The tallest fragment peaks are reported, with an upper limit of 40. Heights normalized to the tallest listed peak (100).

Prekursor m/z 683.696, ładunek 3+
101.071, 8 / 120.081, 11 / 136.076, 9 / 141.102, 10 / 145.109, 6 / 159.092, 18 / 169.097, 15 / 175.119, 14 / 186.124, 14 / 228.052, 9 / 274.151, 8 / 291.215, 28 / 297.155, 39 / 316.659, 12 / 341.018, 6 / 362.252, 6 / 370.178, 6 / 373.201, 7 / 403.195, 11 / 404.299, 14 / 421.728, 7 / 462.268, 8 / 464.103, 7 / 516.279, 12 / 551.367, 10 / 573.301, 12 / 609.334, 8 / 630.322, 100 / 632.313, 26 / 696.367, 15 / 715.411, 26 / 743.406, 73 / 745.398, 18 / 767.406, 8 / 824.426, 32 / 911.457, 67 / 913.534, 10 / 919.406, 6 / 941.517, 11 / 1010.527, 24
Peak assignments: 175.119 [y1], 462.268 [y4], 609.334 [y5], 696.367 [y6], 767.406 [y7], 824.426 [y8], 911.457 [y9], 1010.527 [y10], 274.151 [b1], 403.195 [b2], 516.279 [b3], 573.301 [b4], 630.322 [b5], 743.406 [b6], 715.411 [a6], 141.102 [int(PA-CO)], 169.097 [int(PA)], 297.155 [int(PAQ)], 101.071 [Q immonium], 120.081 [F immonium], 145.109 [whole tag]
Matches:
* (itraq4)-EELGGIPAQVSGASFSSLR, probability 0.99
Theoretical neutral mass: 2048.0660 Da; Intensity explained: 69%; Backbone bonds with an ion: 14 of 18; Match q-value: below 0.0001; Organism: Mus musculus; Measured neutral mass: 2048.066 Da

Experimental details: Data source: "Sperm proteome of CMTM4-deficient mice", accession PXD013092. Material from Mus musculus was analysed. Sample conditions: material: sperm; itraq mix: Cmtm4 knockout and wild type. Proteins were digested with trypsin. Measured on Q Exactive.